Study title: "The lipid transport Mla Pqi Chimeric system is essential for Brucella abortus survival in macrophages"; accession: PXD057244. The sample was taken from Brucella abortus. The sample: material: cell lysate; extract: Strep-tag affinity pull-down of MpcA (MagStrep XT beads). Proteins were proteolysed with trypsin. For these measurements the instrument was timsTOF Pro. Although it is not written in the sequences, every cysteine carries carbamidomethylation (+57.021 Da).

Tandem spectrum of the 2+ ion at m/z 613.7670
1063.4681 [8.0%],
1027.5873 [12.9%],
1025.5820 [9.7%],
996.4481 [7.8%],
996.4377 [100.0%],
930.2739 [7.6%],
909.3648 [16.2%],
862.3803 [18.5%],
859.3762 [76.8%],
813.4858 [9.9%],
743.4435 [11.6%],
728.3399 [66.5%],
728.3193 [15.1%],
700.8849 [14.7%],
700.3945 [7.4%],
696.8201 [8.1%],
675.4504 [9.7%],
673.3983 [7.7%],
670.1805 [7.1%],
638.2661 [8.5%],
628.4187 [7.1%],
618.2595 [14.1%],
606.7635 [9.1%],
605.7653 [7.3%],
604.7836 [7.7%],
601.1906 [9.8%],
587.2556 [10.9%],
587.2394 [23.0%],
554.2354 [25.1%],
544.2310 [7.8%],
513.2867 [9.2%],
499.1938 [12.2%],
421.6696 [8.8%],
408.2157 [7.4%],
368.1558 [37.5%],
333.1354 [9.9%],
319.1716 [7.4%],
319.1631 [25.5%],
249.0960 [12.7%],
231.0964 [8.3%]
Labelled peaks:
319.1716 → y3 +GSR
728.3399 → y6 +FFD
859.3762 → y7 +M
996.4377 → y8 +H
231.0964 → b2 +TE
368.1558 → b3 +H
499.1938 → b4 +M
554.2354 → y9-H2O 2+
Call: TEHMFFDGSR
Confidence: 90%
Modified residues: none | Chemical formula: C53H75N15O17S | Theoretical neutral mass: 1225.5186 Da | Intensity explained: 49% | Species: Brucella abortus | Precursor neutral mass: 1225.519 Da